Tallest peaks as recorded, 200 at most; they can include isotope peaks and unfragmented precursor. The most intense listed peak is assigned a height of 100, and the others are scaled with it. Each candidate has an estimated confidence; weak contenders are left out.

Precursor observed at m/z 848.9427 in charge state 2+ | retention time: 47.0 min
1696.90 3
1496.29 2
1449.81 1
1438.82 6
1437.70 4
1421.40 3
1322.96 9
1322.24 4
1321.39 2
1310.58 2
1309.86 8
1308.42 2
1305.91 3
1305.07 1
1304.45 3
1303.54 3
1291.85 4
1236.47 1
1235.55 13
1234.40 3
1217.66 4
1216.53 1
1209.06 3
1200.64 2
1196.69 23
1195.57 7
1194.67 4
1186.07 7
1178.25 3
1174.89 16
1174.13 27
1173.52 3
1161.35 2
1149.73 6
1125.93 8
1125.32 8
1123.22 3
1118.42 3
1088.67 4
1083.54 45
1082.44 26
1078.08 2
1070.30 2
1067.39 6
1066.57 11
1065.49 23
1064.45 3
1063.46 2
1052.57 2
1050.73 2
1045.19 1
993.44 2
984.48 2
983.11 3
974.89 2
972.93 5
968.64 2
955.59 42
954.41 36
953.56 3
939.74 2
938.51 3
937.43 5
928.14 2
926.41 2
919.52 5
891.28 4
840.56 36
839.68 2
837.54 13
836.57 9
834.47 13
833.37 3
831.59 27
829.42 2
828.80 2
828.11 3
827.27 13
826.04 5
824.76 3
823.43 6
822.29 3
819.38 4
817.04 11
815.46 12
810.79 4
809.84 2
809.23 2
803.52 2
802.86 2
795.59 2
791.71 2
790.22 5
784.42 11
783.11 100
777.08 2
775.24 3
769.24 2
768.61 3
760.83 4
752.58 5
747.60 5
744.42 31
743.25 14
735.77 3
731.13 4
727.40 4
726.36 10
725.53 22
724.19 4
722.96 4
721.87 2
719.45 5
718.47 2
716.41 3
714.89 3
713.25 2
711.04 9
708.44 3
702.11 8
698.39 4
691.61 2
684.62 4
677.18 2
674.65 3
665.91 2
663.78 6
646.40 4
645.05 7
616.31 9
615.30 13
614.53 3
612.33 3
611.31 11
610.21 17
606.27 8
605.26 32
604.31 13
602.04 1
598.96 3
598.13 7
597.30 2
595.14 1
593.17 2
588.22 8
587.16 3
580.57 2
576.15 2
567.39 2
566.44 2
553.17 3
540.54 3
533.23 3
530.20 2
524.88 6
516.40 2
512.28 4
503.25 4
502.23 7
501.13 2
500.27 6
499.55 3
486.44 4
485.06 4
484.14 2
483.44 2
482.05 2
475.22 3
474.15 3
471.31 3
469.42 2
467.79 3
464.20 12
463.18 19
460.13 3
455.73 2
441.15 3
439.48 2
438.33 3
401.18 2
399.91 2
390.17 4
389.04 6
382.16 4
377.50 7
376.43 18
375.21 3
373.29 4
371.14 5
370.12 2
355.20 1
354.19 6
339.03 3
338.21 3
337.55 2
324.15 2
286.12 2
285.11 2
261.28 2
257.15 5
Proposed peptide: MQELLQTQDFSK(tmt)
Match confidence: 99%
Other possibilities: -
PTMs: a TMT 6/10/11-plex tag on K12; Mass error: +0.2 ppm; Share of listed intensity explained: 26%; Bond coverage: 8 of 11; Measured neutral mass: 1695.871 Da
Fragment matches: 463.18 [y2 +SK(tmt)], 610.21 [y3 +F], 954.41 [y6 +TQD], 1082.44 [y7 +Q], 1195.57 [y8 +L], 1437.70 [y10 +EL], 783.11 [y11++ +Q], 389.04 [b3 +MQE], 502.23 [b4 +L], 615.30 [b5 +L], 743.25 [b6 +Q], 1234.40 [b10], 937.43 [y6-NH3], 1064.45 [y7-H2O], 1065.49 [y7-NH3], 371.14 [b3-H2O], 484.14 [b4-H2O], 485.06 [b4-NH3], 597.30 [b5-H2O], 827.27 [b7-NH3], 1303.54 [b11-H2O], 474.15 [a4], 828.11 [b7-NH3 M+1], 938.51 [y6-NH3 M+1], 1066.57 [y7-NH3 M+1]

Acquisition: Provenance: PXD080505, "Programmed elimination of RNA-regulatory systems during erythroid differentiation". The study's record names Homo sapiens and Mus musculus. The sample: material: sorted blood reticulocytes; method: TMT multiplexed, SPS-MS3 with FAIMS; fraction: BPRP fraction 12. Enzyme: trypsin. For these spectra the fragmentation method was CID. Low-resolution MS/MS; allow 0.5 m/z on fragment masses.